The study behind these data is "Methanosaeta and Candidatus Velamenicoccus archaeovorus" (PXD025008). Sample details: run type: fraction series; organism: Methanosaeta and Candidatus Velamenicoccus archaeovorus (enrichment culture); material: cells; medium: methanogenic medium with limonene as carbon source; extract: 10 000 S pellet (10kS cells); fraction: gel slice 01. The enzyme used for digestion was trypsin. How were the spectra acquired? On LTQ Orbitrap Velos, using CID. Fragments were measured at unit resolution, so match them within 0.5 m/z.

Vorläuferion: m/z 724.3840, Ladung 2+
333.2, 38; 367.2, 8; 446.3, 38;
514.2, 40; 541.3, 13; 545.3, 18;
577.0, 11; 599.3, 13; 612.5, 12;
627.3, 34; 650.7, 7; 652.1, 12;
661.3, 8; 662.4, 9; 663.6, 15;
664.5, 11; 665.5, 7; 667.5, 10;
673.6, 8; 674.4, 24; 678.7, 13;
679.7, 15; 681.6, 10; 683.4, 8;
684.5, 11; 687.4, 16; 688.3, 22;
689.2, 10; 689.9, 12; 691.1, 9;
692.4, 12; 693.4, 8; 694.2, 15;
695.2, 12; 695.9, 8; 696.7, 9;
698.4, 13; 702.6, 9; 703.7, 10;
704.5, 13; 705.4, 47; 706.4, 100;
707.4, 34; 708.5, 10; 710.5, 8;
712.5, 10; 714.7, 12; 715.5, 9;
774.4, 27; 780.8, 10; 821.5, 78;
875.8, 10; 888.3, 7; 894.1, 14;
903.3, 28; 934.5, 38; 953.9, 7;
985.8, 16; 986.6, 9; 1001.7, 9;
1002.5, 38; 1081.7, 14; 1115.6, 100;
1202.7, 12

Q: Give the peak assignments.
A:
1115.6 b(10)
821.5 y(7)
514.2 b(5)
1002.5 b(9)
446.3 y(4)
934.5 y(8)
333.2 y(3)
627.3 b(6)
903.3 b(8)
774.4 b(7)
674.4 y(6)
545.3 y(5)
1081.7 y(9)
599.3 a(6)
541.3 y(9)^2+
612.5 y(11)^2+
1202.7 b(11)
577.0 y(10)^2+
367.2 b(4)

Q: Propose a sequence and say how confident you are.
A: (-17.03)-QIAAM(+15.99)IFEVISAR (prob. 0.99)